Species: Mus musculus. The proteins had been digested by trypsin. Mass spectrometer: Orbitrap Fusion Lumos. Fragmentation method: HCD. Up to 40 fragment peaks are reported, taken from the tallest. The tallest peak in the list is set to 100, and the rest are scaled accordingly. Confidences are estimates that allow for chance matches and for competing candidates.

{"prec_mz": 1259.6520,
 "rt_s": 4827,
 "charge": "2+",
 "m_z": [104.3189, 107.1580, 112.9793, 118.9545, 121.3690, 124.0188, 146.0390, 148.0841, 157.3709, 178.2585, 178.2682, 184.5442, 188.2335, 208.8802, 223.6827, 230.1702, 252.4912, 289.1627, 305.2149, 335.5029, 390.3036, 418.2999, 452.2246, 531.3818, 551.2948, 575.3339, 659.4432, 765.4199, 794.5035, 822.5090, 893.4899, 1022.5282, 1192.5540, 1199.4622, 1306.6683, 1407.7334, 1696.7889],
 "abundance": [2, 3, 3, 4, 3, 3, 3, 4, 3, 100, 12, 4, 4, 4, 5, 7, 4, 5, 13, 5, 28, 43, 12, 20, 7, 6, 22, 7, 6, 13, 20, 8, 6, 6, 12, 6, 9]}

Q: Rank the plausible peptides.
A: [+304.2071]-LLQYC[+57.0215]ETGVQEGATLVYGGR (confidence 99%)

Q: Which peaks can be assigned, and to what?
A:
mz,ion
418.2999,b1
390.3036,a1
659.4432,b3
893.4899,y9
531.3818,b2
822.5090,b4
305.2149,tag ion
452.2246,y4
1306.6683,y13
1696.7889,y16
1022.5282,y10
551.2948,y5
765.4199,y7
1407.7334,y14
289.1627,y3

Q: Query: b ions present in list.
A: b1, b2, b3 and b4.